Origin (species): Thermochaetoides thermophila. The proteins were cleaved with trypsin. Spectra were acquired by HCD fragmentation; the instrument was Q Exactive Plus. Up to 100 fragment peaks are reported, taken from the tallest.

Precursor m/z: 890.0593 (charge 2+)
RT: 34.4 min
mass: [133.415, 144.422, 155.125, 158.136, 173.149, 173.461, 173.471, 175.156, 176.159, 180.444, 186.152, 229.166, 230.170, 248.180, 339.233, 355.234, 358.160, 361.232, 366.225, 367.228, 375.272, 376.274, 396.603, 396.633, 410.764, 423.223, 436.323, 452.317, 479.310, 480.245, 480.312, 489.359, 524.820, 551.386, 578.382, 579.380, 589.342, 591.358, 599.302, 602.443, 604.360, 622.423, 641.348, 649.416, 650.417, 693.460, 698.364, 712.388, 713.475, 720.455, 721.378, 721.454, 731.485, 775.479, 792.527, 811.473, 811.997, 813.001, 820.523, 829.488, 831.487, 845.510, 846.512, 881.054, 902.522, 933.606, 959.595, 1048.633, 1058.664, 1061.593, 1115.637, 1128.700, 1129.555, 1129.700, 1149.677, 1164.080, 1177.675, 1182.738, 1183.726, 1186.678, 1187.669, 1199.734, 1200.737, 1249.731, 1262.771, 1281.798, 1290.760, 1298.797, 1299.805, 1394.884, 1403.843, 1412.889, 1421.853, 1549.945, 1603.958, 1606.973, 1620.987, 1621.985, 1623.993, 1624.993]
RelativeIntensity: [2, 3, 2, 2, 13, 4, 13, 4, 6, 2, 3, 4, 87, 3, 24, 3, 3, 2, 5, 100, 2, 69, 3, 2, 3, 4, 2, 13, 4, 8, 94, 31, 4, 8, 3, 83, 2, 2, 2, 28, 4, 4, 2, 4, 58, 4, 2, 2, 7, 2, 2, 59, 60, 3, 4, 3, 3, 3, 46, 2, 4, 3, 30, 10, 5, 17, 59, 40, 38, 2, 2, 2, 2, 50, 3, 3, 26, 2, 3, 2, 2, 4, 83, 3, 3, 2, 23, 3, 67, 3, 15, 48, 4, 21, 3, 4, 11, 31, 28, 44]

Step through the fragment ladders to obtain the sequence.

Neutral precursor mass: 1778.104 Da, from m/z 890.0593 at charge 2+.

y-ion series, C-terminus onward, starting at 19.018 (water plus a proton):
y1 376.274: +357.256 = K(+229.16)
y2 489.359: +113.085 = L/I
y3 602.443: +113.084 = L/I
y4 731.485: +129.042 = E
y5 846.512: +115.027 = D
y6 959.595: +113.083 = L/I
y7 1058.664: +99.069 = V
y8 1129.700: +71.036 = A
y9 1200.737: +71.037 = A
y10 1299.805: +99.068 = V
y11 1412.889: +113.084 = L/I
Interval from the last y ion to the full peptide (MH+): 366.22 = H with the terminal +229.16

b ladder (N-terminus first), start = proton (1.007):
b1 367.228: +366.221 = H with the terminal +229.16
b2 480.312: +113.084 = L/I
b3 579.380: +99.068 = V
b4 650.417: +71.037 = A
b5 721.454: +71.037 = A
b6 820.523: +99.069 = V
b7 933.606: +113.083 = L/I
b8 1048.633: +115.027 = D
b9 1177.675: +129.042 = E
b10 1290.760: +113.085 = L/I
b11 1403.843: +113.083 = L/I
Mass difference, last b ion to MH+ minus H2O: 357.26 = K(+229.16)

The peptide comes out as [TMT6plex]-HLVAAVLDELLK[TMT6plex], calculated mass 1778.107 Da. Caveat: nothing in these steps tells L from I.

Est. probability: 99%
What each peak is:
m/z 230.170: whole tag
m/z 339.233: a1
m/z 355.234: internal LVAA
m/z 358.160: internal LDE
m/z 367.228: b1
m/z 376.274: y1
m/z 410.764: b6^2
m/z 452.317: a2
m/z 480.312: b2
m/z 489.359: y2
m/z 524.820: b8^2
m/z 551.386: a3
m/z 579.380: b3
m/z 589.342: b9^2
m/z 602.443: y3
m/z 622.423: a4
m/z 650.417: b4
m/z 693.460: a5
m/z 713.475: y4-H2O
m/z 721.454: b5
m/z 731.485: y4
m/z 792.527: a6
m/z 820.523: b6
m/z 829.488: y5-NH3
m/z 846.512: y5
m/z 881.054: parent-H2O^2
m/z 933.606: b7
m/z 959.595: y6
m/z 1048.633: b8
m/z 1058.664: y7
m/z 1129.700: y8
m/z 1149.677: a9
m/z 1177.675: b9
m/z 1182.738: y9-H2O
m/z 1200.737: y9
m/z 1262.771: a10
m/z 1281.798: y10-H2O
m/z 1290.760: b10
m/z 1299.805: y10
m/z 1394.884: y11-H2O
m/z 1403.843: b11
m/z 1412.889: y11